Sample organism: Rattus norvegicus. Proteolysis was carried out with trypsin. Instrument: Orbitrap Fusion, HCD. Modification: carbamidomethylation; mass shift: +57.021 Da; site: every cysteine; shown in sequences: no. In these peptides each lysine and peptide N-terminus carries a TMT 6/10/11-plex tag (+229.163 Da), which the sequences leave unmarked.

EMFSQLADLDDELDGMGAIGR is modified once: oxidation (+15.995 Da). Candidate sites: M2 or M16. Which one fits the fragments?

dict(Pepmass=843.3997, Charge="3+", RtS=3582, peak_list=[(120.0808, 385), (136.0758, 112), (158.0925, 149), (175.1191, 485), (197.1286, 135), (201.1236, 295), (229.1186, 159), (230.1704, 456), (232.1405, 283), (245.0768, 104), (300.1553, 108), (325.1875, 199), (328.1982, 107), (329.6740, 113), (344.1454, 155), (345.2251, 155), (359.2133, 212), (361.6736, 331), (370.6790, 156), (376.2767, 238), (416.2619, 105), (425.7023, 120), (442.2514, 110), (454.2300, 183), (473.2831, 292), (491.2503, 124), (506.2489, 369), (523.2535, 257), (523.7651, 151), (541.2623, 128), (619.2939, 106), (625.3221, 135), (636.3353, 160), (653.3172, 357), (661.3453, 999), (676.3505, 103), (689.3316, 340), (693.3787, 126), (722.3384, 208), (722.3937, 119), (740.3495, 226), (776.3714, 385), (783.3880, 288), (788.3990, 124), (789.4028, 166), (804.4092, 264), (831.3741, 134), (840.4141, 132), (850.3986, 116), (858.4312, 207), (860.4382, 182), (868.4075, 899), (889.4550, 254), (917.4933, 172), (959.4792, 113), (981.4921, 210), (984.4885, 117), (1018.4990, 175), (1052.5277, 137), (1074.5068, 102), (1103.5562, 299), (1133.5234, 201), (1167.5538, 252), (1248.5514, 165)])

The assignment to M2 agrees with y7 at 661.3453, y8 at 776.3714 and b5 at 868.4075, while the assignment to M16 does not. The site is M2, that is, EM[+15.9949]FSQLADLDDELDGMGAIGR.

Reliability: 99%
Fragment ions: 120.0808 F immonium, 158.0925 y1-NH3, 175.1191 y1, 201.1236 int(DL-CO), 229.1186 int(DL), 230.1704 intact tag, 232.1405 y2, 245.0768 int(DE), 300.1553 int(LAD), 328.1982 y3-NH3, 344.1454 int(DLD), 345.2251 y3, 359.2133 b1, 416.2619 y4, 442.2514 b2-CH4SO, 473.2831 y5, 506.2489 b2, 625.3221 a3, 653.3172 b3, 661.3453 y7, 676.3505 b4-CH4SO, 722.3384 b4-H2O, 740.3495 b4, 776.3714 y8, 804.4092 b5-CH4SO, 840.4141 a5, 850.3986 b5-H2O, 868.4075 b5, 889.4550 y9, 917.4933 b6-CH4SO, 981.4921 b6, 1018.4990 y10, 1052.5277 b7, 1103.5562 b8-CH4SO, 1133.5234 y11, 1167.5538 b8, 1248.5514 y12